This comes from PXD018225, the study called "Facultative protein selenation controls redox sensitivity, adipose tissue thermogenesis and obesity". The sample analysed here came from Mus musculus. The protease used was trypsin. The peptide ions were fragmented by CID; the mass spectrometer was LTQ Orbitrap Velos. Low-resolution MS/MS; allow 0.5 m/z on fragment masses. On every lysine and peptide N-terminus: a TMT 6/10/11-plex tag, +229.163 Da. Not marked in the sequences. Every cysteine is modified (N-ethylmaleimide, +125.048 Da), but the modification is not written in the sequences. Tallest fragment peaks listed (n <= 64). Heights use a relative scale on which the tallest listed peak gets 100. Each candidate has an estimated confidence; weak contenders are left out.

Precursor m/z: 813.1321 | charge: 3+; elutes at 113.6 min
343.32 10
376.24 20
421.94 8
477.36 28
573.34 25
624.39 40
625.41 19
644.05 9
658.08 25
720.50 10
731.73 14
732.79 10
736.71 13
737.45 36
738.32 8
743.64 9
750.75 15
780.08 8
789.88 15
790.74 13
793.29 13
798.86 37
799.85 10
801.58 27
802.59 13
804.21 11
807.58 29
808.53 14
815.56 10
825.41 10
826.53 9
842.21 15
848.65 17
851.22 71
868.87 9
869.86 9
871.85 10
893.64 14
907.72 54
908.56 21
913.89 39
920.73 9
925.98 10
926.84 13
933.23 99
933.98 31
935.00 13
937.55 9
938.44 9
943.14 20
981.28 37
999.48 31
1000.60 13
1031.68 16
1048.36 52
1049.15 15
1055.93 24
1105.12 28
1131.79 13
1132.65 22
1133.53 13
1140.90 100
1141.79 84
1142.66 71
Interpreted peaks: 376.24 (y1), 477.36 (y2), 624.39 (y3), 737.45 (y4), 808.53 (y5), 937.55 (y6), 798.86 (y11²⁺), 933.23 (y13²⁺), 1048.36 (y15²⁺), 343.32 (b1), 573.34 (b3), 421.94 (b5²⁺), 658.08 (b9²⁺), 815.56 (b11²⁺), 851.22 (b12²⁺), 907.72 (b13²⁺), 981.28 (b14²⁺), 1031.68 (b15²⁺), 625.41 (y3+i), 738.32 (y4+i)
Shortlist:
* ITELRPFNNWEALFTK, probability 99%
Molecular formula: C109[13C]8H179N25[15N]2O29
Calculated monoisotopic mass: 2436.3571 Da
Precursor mass error: +7.1 ppm
Organism: Mus musculus
Order not fixed by the main ion series: T2-E3, L4-R5, P6-N9